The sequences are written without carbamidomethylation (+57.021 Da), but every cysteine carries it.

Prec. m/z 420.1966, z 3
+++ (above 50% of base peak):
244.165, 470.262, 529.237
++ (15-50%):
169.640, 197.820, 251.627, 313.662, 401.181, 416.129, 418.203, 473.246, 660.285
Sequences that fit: {"RDEQMEPEPK": "almost certain, 99%"}
Monoisotopic mass: 1257.5660 Da
Explained intensity: 68%
Bond coverage: 5 of 9
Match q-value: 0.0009
From protein: Pentatricopeptide repeat-containing protein 1, mitochondrial (PTCD1, O75127)
Species: Homo sapiens
Stretches of unproven order: R1-E3, P7-E8, P9-K10
Peak assignments:
  244.165 y(2)
  401.181 b(3)
  470.262 y(4)
  529.237 b(4)
  660.285 b(5)

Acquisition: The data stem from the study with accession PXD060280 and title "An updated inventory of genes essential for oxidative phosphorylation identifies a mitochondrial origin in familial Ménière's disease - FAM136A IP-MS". Source species: Homo sapiens. Peptides were produced with trypsin as the protease. Recorded with HCD fragmentation (instrument: Orbitrap Exploris 480).